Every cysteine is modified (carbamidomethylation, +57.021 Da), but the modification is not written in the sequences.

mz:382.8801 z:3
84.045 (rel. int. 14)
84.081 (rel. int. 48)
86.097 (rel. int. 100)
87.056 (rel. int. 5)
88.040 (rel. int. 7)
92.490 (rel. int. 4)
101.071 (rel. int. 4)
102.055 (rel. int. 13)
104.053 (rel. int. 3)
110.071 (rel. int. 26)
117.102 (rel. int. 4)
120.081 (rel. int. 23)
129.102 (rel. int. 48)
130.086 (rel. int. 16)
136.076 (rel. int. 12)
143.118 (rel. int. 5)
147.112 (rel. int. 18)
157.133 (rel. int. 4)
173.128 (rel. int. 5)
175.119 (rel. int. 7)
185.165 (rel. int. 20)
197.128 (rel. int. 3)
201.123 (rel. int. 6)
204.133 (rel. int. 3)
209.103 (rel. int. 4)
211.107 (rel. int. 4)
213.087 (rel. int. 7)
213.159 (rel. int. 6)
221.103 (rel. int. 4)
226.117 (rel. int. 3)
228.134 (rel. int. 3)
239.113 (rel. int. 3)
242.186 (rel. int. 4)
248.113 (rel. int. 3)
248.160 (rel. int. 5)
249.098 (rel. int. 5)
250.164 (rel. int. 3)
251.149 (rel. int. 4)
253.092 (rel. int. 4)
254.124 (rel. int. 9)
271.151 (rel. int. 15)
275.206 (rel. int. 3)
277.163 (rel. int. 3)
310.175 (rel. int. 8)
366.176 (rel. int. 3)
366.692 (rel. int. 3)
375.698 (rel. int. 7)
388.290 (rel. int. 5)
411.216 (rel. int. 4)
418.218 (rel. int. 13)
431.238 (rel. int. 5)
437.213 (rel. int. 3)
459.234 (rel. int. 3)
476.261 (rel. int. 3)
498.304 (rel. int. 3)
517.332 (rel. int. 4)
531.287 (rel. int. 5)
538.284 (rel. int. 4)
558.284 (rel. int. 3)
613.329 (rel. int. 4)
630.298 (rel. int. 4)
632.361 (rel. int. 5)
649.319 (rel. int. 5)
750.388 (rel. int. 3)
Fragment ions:
imm(E-H2O) 84.045
imm(K-NH3) 84.081
imm(L/I) 86.097
a1 87.056
imm(D) 88.040
imm(E) 102.055
imm(F) 120.081
y1-H2O 129.102
y1-NH3 130.086
y1 147.112
y4-H2O 2+ 250.164
b2-NH3 254.124
b2 271.151
y2 275.206
y3 388.290
b3 418.218
y4 517.332
b5 630.298
y5 632.361
Top hit: NRFPDELKK - almost certain
Modifications: none
Monoisotopic mass: 1145.6193 Da
Precursor error: -0.7 ppm
Intensity explained: 60%
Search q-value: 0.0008

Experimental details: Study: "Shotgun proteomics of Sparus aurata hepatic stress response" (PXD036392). The material is from Sparus aurata. Experimental condition: material: liver; trial: overcrowding; time: 54 days. Digest: trypsin. Spectrometer: Q Exactive.